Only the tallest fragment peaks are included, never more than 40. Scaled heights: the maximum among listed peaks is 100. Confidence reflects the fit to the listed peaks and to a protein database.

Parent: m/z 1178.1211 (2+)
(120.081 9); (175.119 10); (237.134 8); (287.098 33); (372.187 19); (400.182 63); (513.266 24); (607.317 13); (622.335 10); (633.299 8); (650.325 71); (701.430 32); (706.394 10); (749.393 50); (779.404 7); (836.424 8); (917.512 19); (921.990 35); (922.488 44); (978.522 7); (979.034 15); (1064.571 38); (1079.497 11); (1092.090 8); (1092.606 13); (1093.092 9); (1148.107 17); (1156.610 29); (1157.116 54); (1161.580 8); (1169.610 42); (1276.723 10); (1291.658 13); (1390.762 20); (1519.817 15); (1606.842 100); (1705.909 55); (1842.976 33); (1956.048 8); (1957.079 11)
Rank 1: [+43.0058]-ENILHVSENVIFTDVNSILR, probability 99%
Formula: C103H167N29O34
Error: +2.0 ppm
Backbone bonds with an ion: 13 of 19
From protein: Bifunctional glutamate/proline--tRNA ligase (EPRS1, P07814)
Organism: Homo sapiens
Observed mass: 2354.228 Da
Order not fixed by the main ion series: V10-I11, T13-D14, V15-L19
Explained peaks: y1 175.119; y6 701.430; y8 917.512; y9 1064.571; y11 1276.723; y12 1390.762; y13 1519.817; y14 1606.842; y15 1705.909; y16 1842.976; y16++ 921.990; y17 1956.048; y17++ 978.522; y19++ 1092.090; b2 287.098; b3 400.182; b4 513.266; b5 650.325; b6 749.393; b7 836.424; b11 1291.658; b5-NH3 633.299; a3 372.187; prec-NH3++ 1169.610; internal HV 237.134; imm. F 120.081; y16++ iso1 922.488

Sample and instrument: The sample was taken from Homo sapiens. Experimental condition: run type: fraction series; strain: HEK293; material: cells; fraction: 05. Digestion protease: trypsin. Fragmentation: HCD.